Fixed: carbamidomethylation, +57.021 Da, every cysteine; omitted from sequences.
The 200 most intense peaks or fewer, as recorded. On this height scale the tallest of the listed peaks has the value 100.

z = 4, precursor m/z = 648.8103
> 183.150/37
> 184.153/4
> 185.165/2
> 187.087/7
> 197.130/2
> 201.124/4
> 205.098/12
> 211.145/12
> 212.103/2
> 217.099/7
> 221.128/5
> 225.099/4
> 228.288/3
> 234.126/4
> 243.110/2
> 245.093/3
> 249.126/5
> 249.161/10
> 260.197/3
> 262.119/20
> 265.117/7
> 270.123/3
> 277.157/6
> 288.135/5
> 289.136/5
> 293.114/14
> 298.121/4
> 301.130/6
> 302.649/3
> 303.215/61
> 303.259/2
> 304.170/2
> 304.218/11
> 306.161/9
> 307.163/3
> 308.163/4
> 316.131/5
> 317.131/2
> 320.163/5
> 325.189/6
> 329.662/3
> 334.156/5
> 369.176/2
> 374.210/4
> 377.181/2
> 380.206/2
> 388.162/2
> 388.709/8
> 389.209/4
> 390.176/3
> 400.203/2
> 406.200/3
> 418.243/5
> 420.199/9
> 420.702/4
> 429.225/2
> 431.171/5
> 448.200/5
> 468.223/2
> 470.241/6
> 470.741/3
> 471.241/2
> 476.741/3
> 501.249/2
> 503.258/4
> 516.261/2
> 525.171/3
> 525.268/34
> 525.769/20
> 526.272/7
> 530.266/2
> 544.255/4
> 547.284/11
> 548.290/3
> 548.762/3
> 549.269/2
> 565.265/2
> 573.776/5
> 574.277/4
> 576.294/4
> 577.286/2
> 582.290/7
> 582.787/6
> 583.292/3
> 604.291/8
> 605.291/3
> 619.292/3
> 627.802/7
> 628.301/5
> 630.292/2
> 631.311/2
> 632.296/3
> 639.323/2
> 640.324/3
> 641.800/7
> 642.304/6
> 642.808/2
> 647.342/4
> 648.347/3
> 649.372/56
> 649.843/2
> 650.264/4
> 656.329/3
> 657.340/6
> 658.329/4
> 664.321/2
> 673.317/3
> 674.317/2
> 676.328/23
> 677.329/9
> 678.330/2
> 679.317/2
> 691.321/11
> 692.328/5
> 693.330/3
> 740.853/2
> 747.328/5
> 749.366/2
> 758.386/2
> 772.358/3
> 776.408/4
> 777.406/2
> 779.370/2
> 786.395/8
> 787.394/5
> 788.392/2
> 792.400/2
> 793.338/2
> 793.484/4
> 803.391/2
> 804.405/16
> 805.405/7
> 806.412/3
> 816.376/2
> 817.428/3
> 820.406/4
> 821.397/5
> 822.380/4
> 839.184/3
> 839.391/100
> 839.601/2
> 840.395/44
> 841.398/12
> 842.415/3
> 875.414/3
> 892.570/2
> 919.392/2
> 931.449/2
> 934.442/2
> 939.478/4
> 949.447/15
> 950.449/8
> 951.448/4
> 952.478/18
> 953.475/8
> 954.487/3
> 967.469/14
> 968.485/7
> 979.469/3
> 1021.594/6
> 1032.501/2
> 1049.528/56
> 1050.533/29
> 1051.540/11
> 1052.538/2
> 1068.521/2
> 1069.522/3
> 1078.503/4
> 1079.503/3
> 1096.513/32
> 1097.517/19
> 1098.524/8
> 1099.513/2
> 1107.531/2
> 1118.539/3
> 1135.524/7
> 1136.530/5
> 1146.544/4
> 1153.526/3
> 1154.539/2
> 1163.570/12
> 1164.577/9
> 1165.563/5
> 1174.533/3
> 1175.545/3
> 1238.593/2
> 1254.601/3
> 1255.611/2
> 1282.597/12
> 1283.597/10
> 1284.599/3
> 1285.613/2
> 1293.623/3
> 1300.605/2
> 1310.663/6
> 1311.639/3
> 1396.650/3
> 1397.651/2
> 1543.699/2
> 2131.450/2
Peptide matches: {"FGVYHSLYEWFNPIYEEDKR": 0.99}
Chemical formula: C124H166N28O34 | Monoisotopic mass: 2591.2121 Da | Precursor error: -0.0 ppm | Explained intensity: 72% | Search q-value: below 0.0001 | From protein: Putative alpha-L-fucosidase (BmFucA, A0A8D5Y487) | Protein positions: 175-194 | Observed mass: 2591.212 Da | Residues whose order the peaks leave open: F1-G2, V3-H5, K19-R20
Fragment annotation:
303.215 y2
418.243 y3
547.284 y4
676.328 y5
839.391 y6
420.199 y6 2+
952.478 y7
476.741 y7 2+
1049.528 y8
525.268 y8 2+
1163.570 y9
582.290 y9 2+
205.098 b2
604.291 b5
302.649 b5 2+
691.321 b6
804.405 b7
967.469 b8
1096.513 b9
548.762 b9 2+
1282.597 b10
641.800 b10 2+
1543.699 b12
772.358 b12 2+
329.662 y5-H2O 2+
1032.501 y8-NH3
516.261 y8-H2O 2+
1146.544 y9-NH3
573.776 y9-NH3 2+
1293.623 y10-NH3
187.087 b2-H2O
673.317 b6-H2O
786.395 b7-H2O
1078.503 b9-H2O
576.294 a5
776.408 a7
939.478 a8
1068.521 a9
1254.601 a10
183.150 internal PI-CO
201.124 internal SL
211.145 internal PI
212.103 internal NP
225.099 internal HS
234.126 internal FN-CO
249.161 internal LY-CO
262.119 internal FN
265.117 internal YE-CO
277.157 internal LY
288.135 internal EW-CO
293.114 internal YE
298.121 internal EW-H2O
301.130 internal YH
306.161 internal WF-CO
316.131 internal EW
320.163 internal GVY
325.189 internal NPI
334.156 internal WF
374.210 internal PIY
388.162 internal YHS
406.200 internal LYE
448.200 internal WFN
501.249 internal YHSL
632.296 internal PIYEE
184.153 internal PI-CO isotope
304.218 y2 isotope
307.163 internal WF-CO isotope
317.131 internal EW isotope
420.702 y6 2+ isotope
525.769 y8 2+ isotope
526.272 y8 2+ 2nd isotope
548.290 y4 isotope
574.277 y9-NH3 2+ isotope
582.787 y9 2+ isotope
583.292 y9 2+ 2nd isotope
605.291 b5 isotope
642.304 b10 2+ isotope
642.808 b10 2+ 2nd isotope
674.317 b6-H2O isotope
677.329 y5 isotope
678.330 y5 2nd isotope
692.328 b6 isotope
693.330 b6 2nd isotope
777.406 a7 isotope
787.394 b7-H2O isotope
788.392 b7-H2O 2nd isotope
805.405 b7 isotope
806.412 b7 2nd isotope
840.395 y6 isotope
841.398 y6 2nd isotope
953.475 y7 isotope
1050.533 y8 isotope
1051.540 y8 2nd isotope
1052.538 y8 3rd isotope
1069.522 a9 isotope
1079.503 b9-H2O isotope
1097.517 b9 isotope
1098.524 b9 2nd isotope
1164.577 y9 isotope
1255.611 a10 isotope
1283.597 b10 isotope
1284.599 b10 2nd isotope
1285.613 b10 3rd isotope

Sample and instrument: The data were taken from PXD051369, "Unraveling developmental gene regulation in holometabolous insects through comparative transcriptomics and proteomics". Organism of origin: Bombyx mori. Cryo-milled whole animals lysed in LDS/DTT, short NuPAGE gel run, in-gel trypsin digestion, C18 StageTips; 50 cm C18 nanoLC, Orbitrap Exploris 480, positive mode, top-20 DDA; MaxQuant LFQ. The sample: material: whole animal; time: pupa, day 3 post-pupation; stage: pupa. The protease here was trypsin. Precursors were fragmented using HCD; instrument: Orbitrap Exploris 480.